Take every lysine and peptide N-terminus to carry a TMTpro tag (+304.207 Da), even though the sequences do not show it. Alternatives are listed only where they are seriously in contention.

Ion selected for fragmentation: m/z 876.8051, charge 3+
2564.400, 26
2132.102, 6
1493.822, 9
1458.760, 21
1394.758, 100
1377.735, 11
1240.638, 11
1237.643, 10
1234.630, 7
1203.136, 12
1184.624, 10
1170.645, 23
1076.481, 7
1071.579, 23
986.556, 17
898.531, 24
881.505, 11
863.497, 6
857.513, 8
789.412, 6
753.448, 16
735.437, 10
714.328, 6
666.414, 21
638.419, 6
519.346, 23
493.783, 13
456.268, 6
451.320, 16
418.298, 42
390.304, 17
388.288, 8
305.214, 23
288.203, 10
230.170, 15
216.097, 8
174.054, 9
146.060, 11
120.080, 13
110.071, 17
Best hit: ITFSQW[+3.9949]VPLM[+15.9949]DESYRK
Confidence: more likely than not
Alternative assignments: ITFSQW[+3.9949]VP[+15.9949]LMDESYRK (less likely)
From protein: Bifunctional epoxide hydrolase 2 (Ephx2, P34914)
Species: Mus musculus
Identified fragments under the best match:
120.08 F immonium
216.10 int(SQ)
305.21 cleaved tag
390.30 a1
418.30 b1
451.32 y1
493.78 y5^2
519.35 b2
638.42 a3
666.41 b3
735.44 b4-H2O
753.45 b4
857.51 y4
863.50 b5-H2O
881.51 b5
986.56 y5
1071.58 b6
1170.65 b7
1184.62 y7-CH4SO
1394.76 y9-CH4SO
1458.76 y9
1493.82 y10-CH4SO

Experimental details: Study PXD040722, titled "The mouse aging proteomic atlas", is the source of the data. The sample was sourced from Mus musculus. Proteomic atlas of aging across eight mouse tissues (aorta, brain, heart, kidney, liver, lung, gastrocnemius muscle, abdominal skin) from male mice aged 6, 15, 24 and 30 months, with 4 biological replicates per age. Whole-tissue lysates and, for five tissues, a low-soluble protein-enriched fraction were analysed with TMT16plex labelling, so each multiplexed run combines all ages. Conditions of this sample: strain: C57BL/6J; genotype: wild type; mixed in run: ages 6, 15, 24 and 30 months. Proteolytic enzyme: trypsin. MS used: Orbitrap Fusion Lumos.